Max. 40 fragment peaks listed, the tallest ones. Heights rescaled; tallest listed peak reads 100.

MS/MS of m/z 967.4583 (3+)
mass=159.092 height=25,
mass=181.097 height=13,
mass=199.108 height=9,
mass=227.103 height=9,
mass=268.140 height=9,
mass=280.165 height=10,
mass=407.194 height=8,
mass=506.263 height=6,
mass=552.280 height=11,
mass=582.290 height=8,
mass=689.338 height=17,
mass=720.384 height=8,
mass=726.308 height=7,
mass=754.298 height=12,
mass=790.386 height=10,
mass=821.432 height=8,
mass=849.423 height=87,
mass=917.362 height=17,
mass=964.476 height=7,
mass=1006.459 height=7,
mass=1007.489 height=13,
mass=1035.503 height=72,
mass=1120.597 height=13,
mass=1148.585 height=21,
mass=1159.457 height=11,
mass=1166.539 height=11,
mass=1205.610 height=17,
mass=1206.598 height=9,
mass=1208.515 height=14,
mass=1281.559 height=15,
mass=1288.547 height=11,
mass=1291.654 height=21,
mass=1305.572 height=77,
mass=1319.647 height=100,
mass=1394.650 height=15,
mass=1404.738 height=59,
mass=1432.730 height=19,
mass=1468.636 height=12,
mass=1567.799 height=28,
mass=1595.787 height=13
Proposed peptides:
#1 [Gln->pyro-Glu]-QRPGQGLEWIGNIYPSDSETHYNQK | confident, 99%
Formula: C128H186N36O42
Mass error: +0.2 ppm
Intensity explained: 82%
Cleavages seen: 14 of 24
Measured neutral mass: 2899.353 Da
Residues whose order the peaks leave open: Q1-R2, P3-L7, S16-D17, S18-E19, Y22-K25
Assigned peaks: immonium W at 159.092, b2 at 268.140, y4 at 552.280, internal PGQGLE at 582.290, y5 at 689.338, b7 at 720.384, y12-NH3++ at 726.308, y6 at 790.386, a8 at 821.432, b8 at 849.423, y8 at 1006.459, b9 at 1035.503, a10 at 1120.597, b10 at 1148.585, b21-NH3++ at 1166.539, b11 at 1205.610, y10 at 1208.515, y11-NH3 at 1288.547, a12 at 1291.654, y11 at 1305.572, b12 at 1319.647, a13 at 1404.738, b13 at 1432.730, y12 at 1468.636, a14 at 1567.799, b14 at 1595.787

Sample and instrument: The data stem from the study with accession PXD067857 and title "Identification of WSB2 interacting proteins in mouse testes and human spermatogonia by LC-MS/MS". The study's record names Homo sapiens and Mus musculus. Recorded for this sample: material: testis lysate; treatment: control IgG pull-down. enzyme=trypsin. The data come from Orbitrap Fusion Lumos. Multiply charged fragments may be listed at their singly charged m/z, since the data were charge-deconvoluted.